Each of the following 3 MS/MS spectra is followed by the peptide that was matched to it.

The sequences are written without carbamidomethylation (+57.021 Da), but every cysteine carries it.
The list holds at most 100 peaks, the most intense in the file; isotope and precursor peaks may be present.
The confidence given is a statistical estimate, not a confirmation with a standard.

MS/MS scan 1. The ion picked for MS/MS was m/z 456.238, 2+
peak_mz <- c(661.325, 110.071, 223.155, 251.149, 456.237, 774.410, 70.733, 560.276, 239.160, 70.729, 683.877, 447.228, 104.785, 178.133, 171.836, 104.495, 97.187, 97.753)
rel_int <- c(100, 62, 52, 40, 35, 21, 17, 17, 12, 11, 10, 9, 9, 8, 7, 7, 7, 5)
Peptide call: HLNDEKR [0.90]
Formula: C37H62N14O13; Explained intensity: 74%; Protein: Tetratricopeptide repeat protein (Fjoh_4245, A5FC20)
Identified fragments: 661.325 -> y5, 110.071 -> immonium H, 223.155 -> a2, 251.149 -> b2, 456.237 -> precursor++, 774.410 -> y6, 447.228 -> precursor-H2O++

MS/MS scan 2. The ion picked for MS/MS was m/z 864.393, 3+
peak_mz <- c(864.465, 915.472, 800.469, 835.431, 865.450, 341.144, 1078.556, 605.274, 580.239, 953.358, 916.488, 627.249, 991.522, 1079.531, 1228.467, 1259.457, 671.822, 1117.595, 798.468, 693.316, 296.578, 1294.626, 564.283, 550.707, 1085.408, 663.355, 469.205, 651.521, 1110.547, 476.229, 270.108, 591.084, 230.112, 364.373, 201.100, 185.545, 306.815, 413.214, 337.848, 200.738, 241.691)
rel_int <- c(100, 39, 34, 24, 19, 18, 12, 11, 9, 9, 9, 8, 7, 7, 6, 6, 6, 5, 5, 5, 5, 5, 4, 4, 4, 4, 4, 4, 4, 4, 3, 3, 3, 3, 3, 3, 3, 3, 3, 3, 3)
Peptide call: [Gln->pyro-Glu]-QQPDQIYNGANDDASGVTAVAQM[Oxidation]AK [0.90]
Formula: C107H167N31O42S; Explained intensity: 23%; Protein: Peptidase family M28 (SAMN05444388_103440, A0A1M5LFZ9)
Identified fragments: 835.431 -> y8, 341.144 -> internal QPD, 1078.556 -> y11, 580.239 -> b5, 916.488 -> y9-H2O, 991.522 -> y10, 693.316 -> b6, 564.283 -> y5, 663.355 -> y6, 469.205 -> internal QPDQ

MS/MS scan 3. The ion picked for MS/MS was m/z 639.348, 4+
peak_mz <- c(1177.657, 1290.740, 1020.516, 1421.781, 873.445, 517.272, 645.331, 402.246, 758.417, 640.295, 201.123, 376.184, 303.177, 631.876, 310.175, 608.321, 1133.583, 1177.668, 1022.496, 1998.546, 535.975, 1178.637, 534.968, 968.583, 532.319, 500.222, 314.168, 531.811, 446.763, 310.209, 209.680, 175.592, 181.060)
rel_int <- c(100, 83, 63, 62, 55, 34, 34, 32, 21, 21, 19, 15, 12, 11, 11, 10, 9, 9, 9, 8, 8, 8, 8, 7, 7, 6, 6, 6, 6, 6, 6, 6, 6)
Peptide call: KPKPEQLAGIDIMIFDLQDVGAR [0.99]
Formula: C114H188N30O34S; Explained intensity: 76%; Protein: Uncharacterized conserved protein YbbC, DUF1343 family (SAMN05444388_102378, A0A1M5J472)
Identified fragments: 1177.657 -> b11, 1290.740 -> b12, 1020.516 -> y9, 1421.781 -> b13, 873.445 -> y8, 517.272 -> y5, 645.331 -> y6, 402.246 -> y4, 758.417 -> y7, 376.184 -> internal IFD, 303.177 -> y3, 1133.583 -> y10, 314.168 -> y6-H2O++, 446.763 -> b8++

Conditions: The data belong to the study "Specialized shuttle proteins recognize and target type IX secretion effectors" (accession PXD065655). Sample species: Flavobacterium johnsoniae. Protein cleavage by trypsin. MS used: Q Exactive Plus. The software merged each recognised isotope cluster into one peak at charge 1.